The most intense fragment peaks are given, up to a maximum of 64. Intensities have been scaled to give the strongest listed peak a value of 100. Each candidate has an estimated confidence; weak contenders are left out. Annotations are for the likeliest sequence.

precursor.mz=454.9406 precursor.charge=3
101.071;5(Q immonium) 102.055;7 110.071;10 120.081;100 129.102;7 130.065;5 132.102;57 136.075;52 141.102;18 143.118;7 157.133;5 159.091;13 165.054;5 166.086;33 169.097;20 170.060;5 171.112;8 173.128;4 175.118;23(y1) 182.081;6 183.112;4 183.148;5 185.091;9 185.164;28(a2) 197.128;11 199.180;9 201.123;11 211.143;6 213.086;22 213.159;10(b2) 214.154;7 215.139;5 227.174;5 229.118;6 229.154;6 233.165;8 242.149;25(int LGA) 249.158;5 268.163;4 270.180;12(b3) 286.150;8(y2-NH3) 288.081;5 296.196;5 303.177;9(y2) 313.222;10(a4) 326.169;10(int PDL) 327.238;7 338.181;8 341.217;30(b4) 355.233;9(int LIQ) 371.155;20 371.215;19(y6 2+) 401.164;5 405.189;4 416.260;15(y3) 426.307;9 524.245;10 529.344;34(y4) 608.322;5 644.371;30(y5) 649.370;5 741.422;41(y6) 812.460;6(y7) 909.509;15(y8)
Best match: VLGAIPAPDLIQR
Probability: 99%
Elemental formula: C62H107N17O17; Calculated mass: 1361.8031 Da; Precursor error: -2.3 ppm; Share of listed intensity explained: 37%; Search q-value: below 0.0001; Measured neutral mass: 1361.800 Da; Stretches of unproven order: V1-L2

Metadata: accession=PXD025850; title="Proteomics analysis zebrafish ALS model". Sample: Danio rerio. Recorded for this sample: material: whole larvae; time: 6 days post fertilization. Cleaved with trypsin. The mass spectrometer used for acquisition was Q Exactive.